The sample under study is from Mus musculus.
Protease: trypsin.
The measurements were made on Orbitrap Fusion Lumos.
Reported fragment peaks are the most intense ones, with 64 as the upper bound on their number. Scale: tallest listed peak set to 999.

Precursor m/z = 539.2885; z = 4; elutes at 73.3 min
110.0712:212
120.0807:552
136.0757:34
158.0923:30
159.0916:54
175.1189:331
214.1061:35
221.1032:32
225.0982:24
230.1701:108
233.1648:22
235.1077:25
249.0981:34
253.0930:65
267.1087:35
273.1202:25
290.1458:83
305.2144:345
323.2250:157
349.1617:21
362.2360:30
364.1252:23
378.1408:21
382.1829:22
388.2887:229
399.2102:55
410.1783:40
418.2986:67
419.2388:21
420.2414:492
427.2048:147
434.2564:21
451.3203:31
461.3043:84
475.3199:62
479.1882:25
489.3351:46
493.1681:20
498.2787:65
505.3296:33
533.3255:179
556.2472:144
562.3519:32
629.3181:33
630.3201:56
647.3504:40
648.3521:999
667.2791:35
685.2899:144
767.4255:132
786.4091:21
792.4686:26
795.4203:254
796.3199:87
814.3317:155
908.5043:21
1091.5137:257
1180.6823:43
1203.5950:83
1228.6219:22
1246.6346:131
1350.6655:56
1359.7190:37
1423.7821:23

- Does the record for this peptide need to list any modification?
  Yes, this peptide carries a TMTpro tag on the N-terminus and a TMTpro tag on K6.

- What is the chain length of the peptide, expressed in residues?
  12 residues long.

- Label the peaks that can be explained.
  175.1189: y1, 290.1458: y2, 427.2048: y3, 214.1061: y3++, 556.2472: y4, 685.2899: y5, 814.3317: y6, 1246.6346: y7, 1359.7190: y8, 420.2414: b1, 533.3255: b2, 648.3521: b3, 795.4203: b4, 908.5043: b5, 158.0923: y1-NH3, 273.1202: y2-NH3, 410.1783: y3-NH3, 667.2791: y5-H2O, 796.3199: y6-H2O, 1228.6219: y7-H2O, 505.3296: a2, 767.4255: a4, 225.0982: HD-CO internal, 249.0981: EH-H2O internal, 253.0930: HD internal, 267.1087: EH internal, 562.3519: K(tmtpro)E internal, 110.0712: Imm-H, 120.0807: Imm-F, 305.2144: intact tag

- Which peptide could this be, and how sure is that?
  1) (tmtpro)-DIDFLK(tmtpro)EEEHDR: secure, 99%